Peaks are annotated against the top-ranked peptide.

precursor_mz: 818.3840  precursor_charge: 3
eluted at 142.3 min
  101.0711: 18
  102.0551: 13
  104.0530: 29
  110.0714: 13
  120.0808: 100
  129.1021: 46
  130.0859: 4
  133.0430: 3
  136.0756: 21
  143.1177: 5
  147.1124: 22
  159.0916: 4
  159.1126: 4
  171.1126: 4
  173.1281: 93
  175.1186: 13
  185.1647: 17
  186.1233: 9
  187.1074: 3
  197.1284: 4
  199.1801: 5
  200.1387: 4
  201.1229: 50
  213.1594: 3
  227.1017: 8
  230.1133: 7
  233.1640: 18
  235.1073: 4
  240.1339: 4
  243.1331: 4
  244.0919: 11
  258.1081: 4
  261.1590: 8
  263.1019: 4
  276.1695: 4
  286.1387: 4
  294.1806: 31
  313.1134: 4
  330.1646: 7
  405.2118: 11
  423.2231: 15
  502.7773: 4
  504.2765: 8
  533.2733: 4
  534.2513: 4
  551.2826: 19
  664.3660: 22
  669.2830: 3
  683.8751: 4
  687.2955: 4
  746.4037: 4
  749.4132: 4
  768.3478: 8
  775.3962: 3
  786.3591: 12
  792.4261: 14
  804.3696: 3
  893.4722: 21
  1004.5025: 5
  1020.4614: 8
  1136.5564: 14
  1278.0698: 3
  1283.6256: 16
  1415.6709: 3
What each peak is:
- imm F, 120.0808
- a2, 173.1281
- b2, 201.1229
- y1-H2O, 129.1021
- y2, 294.1806
- imm M, 104.0530
- y5, 664.3660
- y1, 147.1124
- y7, 893.4722
- y4, 551.2826
- imm Q, 101.0711
- y10, 1283.6256
- y3, 423.2231
- y6, 792.4261
- y9, 1136.5564
- imm E, 102.0551
- b9-H2O, 786.3591
- y3-H2O, 405.2118
- int. DQ, 244.0919
- b11-H2O, 1020.4614
- int. QT, 230.1133
- b3, 330.1646
- y8-NH3, 1004.5025
- y1-NH3, 130.0859
- int. FD, 263.1019
- y4-H2O, 533.2733
- y4-NH3, 534.2513
- int. SV-CO, 159.1126
- int. QE, 258.1081
- int. FS, 235.1073
- int. VEG, 286.1387
- y2-H2O, 276.1695
- b8-H2O, 687.2955
- y6-NH3, 775.3962
- b9, 804.3696
- int. SV, 187.1074
Top hit: TVEGGSSSVFSMFDQTQIQEFK selected as M+1 [0.90]
Modifications: none
Theoretical neutral mass: 2451.1264 Da
Intensity explained: 77%
Bonds covered: 12 of 21
Protein's organism: Homo sapiens
Precursor neutral mass: 2452.130 Da (M+1 peak)

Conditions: The analysed material came from Homo sapiens. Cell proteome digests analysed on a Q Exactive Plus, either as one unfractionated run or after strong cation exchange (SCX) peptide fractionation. Sample conditions: method: strong cation exchange fractionation; extract: strong cation exchange peptide fraction; fraction: SCX fraction 2. Enzyme used for proteolysis: trypsin. Which fragmentation method? HCD.